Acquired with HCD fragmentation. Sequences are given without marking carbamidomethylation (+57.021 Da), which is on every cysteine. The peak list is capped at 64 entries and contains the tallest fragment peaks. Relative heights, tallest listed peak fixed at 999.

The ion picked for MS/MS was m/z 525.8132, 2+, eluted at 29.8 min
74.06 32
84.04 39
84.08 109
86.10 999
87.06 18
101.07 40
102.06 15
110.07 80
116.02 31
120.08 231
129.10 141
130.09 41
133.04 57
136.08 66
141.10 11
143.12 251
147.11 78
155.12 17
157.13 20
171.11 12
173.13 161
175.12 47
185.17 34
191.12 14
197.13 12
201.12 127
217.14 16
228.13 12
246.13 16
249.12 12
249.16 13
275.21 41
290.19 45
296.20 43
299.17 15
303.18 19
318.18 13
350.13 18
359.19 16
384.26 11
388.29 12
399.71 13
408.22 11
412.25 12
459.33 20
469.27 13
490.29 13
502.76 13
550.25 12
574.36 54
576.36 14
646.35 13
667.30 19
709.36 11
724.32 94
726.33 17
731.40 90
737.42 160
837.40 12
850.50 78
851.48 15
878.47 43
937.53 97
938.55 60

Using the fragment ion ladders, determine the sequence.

Precursor m/z = 525.8132, charge = 2+, neutral mass = 1049.612 Da.

y series from the C-terminal end, starting value H2O + H+ (19.018):
y1 147.11: +128.09 = K
y2 275.21: +128.10 = K
y3 388.29: +113.08 = L/I
y4 459.33: +71.04 = A
y5 574.36: +115.03 = tentatively D
y6 737.42: +163.06 = Y
y7 850.50: +113.08 = L/I
y8 937.53: +87.03 = S
Gap from the last y ion to MH+: 113.09 = L/I

Reading, N- to C-terminus: LSLY<115.03>ALKK (unresolved stretches are given as masses). I and L are not distinguished.

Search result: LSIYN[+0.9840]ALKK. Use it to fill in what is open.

N[+0.9840] weighs 115.027, for the gap of 115.03.
The peptide's calculated mass is 1049.612 Da.

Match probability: 0.99
Labelled peaks:
84.08  Imm-K-NH3
86.10  Imm-L/I
129.10  y_1-H2O
130.09  y_1-NH3
136.08  Imm-Y
147.11  y_1
173.13  a_2
201.12  b_2
275.21  y_2
296.20  b_3-H2O
350.13  internal-YN[+0.9840]A
388.29  y_3
459.33  y_4
469.27  y_8++
574.36  y_5
737.42  y_6
850.50  y_7
937.53  y_8